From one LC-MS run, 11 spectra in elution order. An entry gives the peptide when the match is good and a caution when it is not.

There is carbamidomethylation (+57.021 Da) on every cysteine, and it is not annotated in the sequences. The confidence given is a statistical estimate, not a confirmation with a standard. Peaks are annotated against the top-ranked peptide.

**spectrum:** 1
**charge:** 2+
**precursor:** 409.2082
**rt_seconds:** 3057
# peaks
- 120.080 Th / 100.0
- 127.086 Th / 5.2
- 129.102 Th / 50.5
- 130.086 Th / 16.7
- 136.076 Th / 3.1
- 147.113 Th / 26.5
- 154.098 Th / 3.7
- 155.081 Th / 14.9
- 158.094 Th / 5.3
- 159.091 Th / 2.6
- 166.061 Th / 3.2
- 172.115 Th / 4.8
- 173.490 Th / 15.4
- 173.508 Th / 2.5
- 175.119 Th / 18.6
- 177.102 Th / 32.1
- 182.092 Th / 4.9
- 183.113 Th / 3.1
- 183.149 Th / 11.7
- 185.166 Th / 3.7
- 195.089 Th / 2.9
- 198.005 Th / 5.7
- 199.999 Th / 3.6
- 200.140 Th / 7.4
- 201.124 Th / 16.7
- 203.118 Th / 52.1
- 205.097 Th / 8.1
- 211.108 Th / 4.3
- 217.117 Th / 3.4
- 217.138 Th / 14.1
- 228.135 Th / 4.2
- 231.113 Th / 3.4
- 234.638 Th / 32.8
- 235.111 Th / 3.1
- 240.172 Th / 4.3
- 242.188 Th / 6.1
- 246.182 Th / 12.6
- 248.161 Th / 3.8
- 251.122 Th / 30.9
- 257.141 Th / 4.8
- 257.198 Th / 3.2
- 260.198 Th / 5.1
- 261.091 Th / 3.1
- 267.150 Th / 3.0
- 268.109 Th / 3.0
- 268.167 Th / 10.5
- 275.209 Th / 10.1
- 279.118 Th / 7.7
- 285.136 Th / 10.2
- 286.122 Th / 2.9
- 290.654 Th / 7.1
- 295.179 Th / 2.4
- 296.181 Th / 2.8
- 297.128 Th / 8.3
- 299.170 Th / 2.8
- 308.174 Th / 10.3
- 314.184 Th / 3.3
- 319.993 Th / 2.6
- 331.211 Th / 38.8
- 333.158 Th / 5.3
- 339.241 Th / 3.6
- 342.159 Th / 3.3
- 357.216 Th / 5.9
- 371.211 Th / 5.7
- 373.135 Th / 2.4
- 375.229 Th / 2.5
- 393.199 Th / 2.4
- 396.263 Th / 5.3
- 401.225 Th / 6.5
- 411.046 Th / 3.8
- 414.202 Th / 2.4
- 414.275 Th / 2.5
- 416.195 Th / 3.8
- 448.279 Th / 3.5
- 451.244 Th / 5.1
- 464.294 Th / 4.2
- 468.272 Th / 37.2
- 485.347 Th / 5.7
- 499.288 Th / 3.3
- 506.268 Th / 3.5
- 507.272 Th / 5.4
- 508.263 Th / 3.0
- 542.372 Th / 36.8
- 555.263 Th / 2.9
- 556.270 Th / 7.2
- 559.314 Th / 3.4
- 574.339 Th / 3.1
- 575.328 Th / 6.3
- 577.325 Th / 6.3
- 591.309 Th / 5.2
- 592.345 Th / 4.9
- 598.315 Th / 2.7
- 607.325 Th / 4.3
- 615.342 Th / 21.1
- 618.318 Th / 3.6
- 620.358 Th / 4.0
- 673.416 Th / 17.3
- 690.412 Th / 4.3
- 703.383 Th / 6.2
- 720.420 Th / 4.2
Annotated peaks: -
Plausible peptides: unknown

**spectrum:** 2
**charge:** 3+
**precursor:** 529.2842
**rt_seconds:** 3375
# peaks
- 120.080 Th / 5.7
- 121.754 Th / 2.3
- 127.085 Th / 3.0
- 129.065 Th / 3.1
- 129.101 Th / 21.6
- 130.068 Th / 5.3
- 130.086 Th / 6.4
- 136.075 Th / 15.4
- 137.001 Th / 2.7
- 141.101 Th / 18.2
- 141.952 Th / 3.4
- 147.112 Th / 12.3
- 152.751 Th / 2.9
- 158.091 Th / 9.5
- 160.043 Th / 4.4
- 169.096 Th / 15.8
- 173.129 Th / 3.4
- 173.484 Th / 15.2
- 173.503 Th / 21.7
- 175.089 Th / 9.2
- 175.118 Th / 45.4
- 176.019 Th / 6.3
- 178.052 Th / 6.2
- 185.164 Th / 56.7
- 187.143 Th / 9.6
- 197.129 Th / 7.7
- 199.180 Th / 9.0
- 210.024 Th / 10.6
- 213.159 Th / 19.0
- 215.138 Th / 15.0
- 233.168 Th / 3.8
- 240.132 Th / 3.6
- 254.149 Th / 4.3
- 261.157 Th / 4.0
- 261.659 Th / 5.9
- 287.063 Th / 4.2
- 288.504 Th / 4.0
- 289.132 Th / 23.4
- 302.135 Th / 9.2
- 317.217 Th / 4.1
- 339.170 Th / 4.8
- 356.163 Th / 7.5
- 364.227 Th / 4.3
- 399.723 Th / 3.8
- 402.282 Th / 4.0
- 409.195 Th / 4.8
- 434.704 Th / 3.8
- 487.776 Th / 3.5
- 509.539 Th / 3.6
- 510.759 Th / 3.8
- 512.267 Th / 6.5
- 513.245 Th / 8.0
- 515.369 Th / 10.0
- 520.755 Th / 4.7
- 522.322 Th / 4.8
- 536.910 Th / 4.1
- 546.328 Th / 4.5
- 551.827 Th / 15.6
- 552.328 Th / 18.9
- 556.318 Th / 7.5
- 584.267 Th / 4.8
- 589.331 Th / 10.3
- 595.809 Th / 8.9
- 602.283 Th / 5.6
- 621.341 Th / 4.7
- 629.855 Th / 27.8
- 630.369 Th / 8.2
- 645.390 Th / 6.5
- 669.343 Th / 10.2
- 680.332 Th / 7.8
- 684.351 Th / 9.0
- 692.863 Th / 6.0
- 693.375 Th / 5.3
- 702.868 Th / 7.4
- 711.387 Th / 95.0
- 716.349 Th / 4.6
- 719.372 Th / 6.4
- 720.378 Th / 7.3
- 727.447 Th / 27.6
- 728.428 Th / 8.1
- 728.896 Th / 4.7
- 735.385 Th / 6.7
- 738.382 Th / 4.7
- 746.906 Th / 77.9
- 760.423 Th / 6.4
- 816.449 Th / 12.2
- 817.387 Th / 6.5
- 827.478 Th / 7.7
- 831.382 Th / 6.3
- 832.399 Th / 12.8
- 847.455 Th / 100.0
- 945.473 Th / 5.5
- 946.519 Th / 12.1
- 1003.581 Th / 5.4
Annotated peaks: -
Plausible peptides: unknown

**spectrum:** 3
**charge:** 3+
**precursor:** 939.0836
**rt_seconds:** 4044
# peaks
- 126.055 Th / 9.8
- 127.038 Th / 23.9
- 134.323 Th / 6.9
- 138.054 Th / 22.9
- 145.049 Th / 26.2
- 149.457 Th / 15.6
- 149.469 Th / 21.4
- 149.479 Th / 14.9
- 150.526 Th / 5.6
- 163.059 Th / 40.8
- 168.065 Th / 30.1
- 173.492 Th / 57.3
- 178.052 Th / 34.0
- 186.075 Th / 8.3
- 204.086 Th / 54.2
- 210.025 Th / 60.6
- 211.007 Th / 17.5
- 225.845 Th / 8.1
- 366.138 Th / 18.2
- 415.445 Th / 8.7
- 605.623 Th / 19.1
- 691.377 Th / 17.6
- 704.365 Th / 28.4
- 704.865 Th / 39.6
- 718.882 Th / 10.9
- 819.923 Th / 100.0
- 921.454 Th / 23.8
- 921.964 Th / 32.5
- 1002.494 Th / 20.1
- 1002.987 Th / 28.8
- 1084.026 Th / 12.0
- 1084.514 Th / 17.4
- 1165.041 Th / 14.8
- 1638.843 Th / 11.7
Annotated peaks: -
Plausible peptides: unknown

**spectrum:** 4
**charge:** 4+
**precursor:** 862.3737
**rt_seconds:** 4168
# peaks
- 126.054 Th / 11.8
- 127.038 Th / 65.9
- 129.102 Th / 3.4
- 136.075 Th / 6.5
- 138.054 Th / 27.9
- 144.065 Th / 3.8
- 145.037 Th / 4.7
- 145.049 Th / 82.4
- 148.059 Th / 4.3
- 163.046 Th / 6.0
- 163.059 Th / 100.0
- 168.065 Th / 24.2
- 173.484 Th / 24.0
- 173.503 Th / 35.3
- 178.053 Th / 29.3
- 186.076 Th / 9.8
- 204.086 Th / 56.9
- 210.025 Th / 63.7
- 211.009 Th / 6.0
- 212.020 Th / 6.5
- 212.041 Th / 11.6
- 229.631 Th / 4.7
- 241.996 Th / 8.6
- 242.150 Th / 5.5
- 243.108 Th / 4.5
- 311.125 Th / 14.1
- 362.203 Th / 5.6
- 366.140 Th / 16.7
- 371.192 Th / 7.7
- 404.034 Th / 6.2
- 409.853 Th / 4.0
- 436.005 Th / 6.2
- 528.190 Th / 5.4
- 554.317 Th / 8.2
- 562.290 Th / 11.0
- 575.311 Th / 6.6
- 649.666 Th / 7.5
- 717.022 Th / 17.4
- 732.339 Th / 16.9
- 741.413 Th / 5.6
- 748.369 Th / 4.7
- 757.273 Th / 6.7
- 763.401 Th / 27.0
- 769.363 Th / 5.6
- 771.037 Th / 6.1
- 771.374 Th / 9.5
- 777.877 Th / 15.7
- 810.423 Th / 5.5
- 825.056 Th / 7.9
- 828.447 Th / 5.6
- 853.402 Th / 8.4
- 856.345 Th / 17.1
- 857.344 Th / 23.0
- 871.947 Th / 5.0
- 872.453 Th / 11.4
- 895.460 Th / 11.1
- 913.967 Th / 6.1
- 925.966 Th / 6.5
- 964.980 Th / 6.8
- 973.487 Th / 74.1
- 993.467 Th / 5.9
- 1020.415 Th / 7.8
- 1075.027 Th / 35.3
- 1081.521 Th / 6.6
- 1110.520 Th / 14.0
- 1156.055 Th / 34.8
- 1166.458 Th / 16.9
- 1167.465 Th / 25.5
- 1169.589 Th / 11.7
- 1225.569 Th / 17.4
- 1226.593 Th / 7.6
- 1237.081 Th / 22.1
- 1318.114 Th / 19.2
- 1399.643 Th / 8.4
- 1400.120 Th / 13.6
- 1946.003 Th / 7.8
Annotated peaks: -
Plausible peptides: no reliable match
Part of the spectrum fits: AGLEQGSDAGYLAESQK, charge 2, m/z 862.41; its peaks: b3 at 242.15, y3 at 362.20, b4 at 371.19, y10 at 1081.52, y12 at 1225.57

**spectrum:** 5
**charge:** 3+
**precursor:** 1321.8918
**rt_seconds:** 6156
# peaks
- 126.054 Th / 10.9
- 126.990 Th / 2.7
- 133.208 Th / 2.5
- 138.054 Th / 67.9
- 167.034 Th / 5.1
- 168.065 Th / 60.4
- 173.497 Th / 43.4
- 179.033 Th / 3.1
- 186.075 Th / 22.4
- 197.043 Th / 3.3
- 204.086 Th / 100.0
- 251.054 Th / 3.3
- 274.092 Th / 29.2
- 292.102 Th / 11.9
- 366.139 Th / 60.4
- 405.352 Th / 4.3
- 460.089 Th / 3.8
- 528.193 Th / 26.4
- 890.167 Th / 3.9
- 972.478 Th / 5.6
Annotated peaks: -
Plausible peptides: unassigned

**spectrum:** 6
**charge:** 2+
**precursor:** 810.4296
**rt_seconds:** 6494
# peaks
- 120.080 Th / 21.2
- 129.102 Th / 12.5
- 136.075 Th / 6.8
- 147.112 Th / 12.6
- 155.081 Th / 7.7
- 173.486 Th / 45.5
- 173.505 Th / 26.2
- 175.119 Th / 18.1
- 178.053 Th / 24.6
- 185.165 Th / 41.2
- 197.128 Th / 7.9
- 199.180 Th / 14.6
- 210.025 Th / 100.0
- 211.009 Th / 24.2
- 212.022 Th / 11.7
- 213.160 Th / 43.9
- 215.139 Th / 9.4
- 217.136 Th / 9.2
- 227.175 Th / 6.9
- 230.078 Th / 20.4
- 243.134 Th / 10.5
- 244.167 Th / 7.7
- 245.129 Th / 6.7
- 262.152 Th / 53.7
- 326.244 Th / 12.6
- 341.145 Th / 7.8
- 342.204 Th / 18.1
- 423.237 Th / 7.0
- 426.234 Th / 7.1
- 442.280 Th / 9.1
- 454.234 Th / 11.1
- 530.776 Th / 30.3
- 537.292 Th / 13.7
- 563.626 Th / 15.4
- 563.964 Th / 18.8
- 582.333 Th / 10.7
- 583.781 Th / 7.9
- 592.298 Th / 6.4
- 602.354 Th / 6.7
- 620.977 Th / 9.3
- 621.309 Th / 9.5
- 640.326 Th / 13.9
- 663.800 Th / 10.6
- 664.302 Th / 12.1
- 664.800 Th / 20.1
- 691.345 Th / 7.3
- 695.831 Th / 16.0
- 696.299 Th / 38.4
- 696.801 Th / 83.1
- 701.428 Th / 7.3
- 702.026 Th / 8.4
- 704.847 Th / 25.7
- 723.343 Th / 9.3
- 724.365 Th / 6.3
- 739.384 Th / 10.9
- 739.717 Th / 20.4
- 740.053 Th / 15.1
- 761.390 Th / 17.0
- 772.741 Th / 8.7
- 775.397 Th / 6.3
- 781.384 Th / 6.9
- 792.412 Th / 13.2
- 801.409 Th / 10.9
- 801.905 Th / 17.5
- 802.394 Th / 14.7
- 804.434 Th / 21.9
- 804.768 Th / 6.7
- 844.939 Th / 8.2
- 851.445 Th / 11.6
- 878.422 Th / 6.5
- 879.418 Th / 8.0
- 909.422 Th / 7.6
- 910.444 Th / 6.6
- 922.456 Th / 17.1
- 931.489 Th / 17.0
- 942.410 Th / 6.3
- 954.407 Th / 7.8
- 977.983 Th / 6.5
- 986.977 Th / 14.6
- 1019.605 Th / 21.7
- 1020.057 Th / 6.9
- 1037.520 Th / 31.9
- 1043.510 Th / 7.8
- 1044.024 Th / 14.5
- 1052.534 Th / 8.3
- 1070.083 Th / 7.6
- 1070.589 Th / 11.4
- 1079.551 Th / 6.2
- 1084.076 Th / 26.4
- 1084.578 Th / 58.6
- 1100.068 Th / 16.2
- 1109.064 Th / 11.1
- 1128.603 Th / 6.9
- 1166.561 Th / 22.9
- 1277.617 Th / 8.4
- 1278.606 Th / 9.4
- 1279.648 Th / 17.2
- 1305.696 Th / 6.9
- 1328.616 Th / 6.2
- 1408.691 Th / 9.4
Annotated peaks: -
Plausible peptides: none found

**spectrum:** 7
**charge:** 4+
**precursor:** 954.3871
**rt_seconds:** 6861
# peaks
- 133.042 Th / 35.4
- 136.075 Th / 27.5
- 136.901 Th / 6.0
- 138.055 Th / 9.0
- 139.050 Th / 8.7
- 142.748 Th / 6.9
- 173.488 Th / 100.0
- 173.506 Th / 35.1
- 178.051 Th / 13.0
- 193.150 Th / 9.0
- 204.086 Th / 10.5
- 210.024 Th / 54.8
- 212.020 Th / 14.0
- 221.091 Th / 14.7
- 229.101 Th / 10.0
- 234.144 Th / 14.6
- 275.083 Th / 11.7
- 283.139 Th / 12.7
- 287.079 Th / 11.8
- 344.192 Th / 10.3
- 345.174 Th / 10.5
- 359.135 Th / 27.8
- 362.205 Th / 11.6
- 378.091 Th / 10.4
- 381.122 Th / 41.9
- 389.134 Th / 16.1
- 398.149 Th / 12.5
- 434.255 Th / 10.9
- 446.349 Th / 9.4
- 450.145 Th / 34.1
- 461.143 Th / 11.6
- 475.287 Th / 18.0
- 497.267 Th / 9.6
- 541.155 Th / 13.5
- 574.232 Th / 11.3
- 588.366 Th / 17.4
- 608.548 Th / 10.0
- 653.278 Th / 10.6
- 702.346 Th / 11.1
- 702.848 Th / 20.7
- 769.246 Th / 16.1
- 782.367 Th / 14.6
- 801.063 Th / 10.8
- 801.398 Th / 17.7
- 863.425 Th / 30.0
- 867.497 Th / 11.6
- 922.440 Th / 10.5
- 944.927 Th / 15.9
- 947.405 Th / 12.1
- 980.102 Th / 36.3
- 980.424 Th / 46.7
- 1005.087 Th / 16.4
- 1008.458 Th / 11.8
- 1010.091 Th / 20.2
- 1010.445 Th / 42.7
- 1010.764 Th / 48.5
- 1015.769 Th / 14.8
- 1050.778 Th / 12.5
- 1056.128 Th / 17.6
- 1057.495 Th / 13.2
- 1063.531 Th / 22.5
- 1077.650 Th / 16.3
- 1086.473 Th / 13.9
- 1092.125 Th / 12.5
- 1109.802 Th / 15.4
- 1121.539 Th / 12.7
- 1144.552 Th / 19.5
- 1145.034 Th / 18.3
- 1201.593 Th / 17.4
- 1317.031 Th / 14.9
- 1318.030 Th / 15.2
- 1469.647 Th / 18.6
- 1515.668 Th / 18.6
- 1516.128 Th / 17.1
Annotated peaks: -
Plausible peptides: unidentified

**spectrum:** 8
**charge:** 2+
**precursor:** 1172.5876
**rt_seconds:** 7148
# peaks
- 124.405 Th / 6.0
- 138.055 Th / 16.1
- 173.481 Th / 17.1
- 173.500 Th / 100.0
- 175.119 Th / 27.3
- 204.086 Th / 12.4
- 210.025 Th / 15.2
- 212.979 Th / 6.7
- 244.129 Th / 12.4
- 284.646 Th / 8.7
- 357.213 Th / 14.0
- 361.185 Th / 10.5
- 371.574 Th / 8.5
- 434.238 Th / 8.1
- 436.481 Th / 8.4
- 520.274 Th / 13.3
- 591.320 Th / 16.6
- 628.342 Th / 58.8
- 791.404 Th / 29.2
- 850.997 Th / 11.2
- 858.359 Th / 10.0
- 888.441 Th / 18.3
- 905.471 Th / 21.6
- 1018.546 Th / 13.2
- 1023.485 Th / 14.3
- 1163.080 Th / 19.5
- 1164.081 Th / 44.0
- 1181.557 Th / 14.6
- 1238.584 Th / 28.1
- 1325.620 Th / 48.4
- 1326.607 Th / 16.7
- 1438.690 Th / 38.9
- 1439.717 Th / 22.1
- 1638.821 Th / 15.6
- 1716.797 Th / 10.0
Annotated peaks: -
Plausible peptides: unidentified

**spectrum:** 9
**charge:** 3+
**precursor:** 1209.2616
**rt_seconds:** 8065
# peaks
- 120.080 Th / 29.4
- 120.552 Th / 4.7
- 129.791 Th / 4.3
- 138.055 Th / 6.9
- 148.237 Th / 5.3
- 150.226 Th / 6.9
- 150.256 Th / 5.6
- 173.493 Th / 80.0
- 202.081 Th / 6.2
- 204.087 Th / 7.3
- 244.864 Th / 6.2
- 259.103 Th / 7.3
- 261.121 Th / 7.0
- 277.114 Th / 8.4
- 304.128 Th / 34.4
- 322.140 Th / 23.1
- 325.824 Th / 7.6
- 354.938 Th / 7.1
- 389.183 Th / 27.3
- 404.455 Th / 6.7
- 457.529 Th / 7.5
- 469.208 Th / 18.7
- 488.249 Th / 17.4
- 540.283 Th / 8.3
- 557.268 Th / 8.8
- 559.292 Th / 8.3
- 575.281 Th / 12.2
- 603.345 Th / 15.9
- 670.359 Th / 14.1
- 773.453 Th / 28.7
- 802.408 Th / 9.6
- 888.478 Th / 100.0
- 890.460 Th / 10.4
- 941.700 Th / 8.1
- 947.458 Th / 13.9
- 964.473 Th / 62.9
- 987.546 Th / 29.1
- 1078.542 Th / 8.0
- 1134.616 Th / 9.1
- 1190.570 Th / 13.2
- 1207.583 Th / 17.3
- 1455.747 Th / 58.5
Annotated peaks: -
Plausible peptides: no confident match

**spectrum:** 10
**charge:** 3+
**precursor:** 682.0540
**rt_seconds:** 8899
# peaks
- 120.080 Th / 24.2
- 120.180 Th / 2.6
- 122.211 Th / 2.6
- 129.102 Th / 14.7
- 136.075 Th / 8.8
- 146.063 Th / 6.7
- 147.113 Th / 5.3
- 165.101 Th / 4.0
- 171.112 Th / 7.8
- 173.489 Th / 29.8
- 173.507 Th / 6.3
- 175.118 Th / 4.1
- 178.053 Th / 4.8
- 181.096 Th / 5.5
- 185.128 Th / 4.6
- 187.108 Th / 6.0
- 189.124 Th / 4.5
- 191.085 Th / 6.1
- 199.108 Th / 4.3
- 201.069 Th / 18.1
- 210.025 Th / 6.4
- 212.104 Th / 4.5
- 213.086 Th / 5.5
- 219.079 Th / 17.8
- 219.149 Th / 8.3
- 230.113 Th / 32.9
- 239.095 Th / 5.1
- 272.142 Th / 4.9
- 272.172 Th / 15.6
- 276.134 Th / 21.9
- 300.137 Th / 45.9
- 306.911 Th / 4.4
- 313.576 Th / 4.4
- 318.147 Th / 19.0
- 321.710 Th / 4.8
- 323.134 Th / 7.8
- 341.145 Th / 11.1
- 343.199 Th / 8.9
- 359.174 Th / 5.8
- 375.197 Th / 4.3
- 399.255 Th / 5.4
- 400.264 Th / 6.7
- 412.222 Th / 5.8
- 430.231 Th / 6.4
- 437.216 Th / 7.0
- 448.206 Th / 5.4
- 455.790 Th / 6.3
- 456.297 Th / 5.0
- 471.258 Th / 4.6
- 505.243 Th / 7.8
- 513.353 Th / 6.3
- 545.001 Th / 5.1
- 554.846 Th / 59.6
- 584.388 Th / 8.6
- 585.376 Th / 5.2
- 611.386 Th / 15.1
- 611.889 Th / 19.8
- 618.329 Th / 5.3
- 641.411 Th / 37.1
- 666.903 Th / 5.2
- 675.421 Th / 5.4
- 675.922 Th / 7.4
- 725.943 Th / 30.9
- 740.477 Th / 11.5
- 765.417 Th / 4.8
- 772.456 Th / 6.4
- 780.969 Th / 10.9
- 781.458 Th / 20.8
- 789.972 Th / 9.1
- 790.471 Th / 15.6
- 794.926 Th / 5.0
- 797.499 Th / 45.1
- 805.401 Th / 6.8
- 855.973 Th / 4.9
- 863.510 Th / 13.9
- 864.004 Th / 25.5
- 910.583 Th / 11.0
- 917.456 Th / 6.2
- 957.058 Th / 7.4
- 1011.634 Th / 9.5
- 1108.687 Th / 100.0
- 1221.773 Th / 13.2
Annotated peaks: -
Plausible peptides: no confident match
Part of the spectrum fits: MSVFQTQLPTLGVGALKPR, charge 3, m/z 681.72; its peaks: y1 at 175.12, b2 at 219.08, y2 at 272.17, b3 at 318.15, y3 at 400.26, y4 at 513.35, y5 at 584.39, y6 at 641.41, y7 at 740.48, y8 at 797.50, y9 at 910.58, y10 at 1011.63, y11 at 1108.69, y12 at 1221.77

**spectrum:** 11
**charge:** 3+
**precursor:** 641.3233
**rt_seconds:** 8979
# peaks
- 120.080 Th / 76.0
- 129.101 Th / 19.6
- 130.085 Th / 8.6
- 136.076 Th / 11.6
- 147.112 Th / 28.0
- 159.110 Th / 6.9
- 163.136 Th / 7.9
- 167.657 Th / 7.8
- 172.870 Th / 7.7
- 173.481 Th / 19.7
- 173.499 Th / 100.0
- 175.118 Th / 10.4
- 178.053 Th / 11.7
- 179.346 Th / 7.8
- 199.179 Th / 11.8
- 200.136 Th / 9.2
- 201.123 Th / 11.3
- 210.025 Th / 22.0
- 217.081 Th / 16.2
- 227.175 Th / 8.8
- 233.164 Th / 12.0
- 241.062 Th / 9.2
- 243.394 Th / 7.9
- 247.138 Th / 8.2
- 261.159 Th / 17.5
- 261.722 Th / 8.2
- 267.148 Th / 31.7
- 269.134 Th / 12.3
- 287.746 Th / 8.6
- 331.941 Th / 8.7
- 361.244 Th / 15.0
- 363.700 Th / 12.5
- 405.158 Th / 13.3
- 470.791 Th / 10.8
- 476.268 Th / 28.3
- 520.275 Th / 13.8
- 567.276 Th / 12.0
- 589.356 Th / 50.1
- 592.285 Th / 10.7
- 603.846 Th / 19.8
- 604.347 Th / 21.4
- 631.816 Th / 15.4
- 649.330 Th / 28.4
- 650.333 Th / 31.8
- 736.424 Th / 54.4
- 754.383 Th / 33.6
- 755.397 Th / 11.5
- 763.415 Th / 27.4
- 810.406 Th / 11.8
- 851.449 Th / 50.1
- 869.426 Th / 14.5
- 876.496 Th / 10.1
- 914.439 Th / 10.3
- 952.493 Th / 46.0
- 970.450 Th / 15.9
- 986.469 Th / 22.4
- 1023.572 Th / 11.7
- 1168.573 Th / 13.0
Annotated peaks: y1 at 147.11, y8^2+ at 520.28, y9 at 1168.57, b8 at 754.38, y1-18 at 129.10, y1-17 at 130.09, b3-18^2+ at 120.08, b6-17^2+ at 269.13, Imm-Y at 136.08
Plausible peptides:
1. KGAPAEEAEFYDPLKEK	long shot, 25%

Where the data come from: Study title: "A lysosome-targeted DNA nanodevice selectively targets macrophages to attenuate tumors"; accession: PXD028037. Organism: Mus musculus. Digest: trypsin. Instrument: Orbitrap Fusion Lumos; fragmentation: HCD.